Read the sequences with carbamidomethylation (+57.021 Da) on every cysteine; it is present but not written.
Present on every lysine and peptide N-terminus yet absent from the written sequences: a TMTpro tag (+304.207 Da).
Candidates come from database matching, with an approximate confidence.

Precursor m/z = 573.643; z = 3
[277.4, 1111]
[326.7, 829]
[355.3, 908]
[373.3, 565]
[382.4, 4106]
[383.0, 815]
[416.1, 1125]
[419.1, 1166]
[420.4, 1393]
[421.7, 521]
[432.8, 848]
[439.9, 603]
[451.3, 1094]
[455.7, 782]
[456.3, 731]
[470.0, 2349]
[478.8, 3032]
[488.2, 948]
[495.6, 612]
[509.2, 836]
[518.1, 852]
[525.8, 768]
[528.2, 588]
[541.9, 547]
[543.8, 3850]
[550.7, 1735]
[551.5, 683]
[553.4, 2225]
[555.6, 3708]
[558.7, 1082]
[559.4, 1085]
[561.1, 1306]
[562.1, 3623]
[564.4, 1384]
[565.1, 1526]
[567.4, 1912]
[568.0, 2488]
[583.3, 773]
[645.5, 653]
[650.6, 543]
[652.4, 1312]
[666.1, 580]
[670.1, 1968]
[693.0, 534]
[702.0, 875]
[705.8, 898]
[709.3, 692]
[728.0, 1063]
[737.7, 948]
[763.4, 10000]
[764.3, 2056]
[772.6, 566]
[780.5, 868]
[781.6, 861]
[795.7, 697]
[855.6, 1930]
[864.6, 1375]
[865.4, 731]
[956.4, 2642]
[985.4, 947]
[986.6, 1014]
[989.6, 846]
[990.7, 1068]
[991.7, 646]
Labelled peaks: 553.4 is y5, 277.4 is y5 2+, 763.4 is y7 +PL, 382.4 is y7 2+, 864.6 is y8 +T, 432.8 is y8 2+, 650.6 is y12 2+, 420.4 is b1 +D, 583.3 is b2 +Y, 855.6 is b5 +SGQ, 956.4 is b6 +T, 478.8 is b6 2+, 702.0 is b10 2+, 737.7 is b11 2+ +A, 709.3 is b4-H2O, 470.0 is b6-H2O 2+, 693.0 is b10-H2O 2+, 652.4 is b9 2+ or b3-H2O, 568.0 is precursor-H2O 3+, 764.3 is y7 13C
Peptide: DYSGQTPLHVAAR (confidence 99%)
Molecular formula: C69[13C]7H120N20[15N]2O23
Calculated mass: 1717.9072 Da
Share of listed intensity explained: 45%
Backbone bonds with an ion: 7 of 12
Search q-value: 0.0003
Protein match: 60 kDa lysophospholipase (Aspg, A0JNU3)
Protein's organism: Mus musculus
Measured neutral mass: 1717.907 Da

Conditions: organism=Mus musculus. Sample details: material: liver; mixed channels: liver from 8 mouse strains (129S1/SvImJ, A/J, C57BL/6J, CAST/EiJ, NOD/ShiLtJ, NZO/HlLtJ, PWK/PhJ, WSB/EiJ). Digest: trypsin. Mass spectrometer Orbitrap Eclipse, fragmentation CID. Low-resolution MS/MS; allow 0.5 m/z on fragment masses.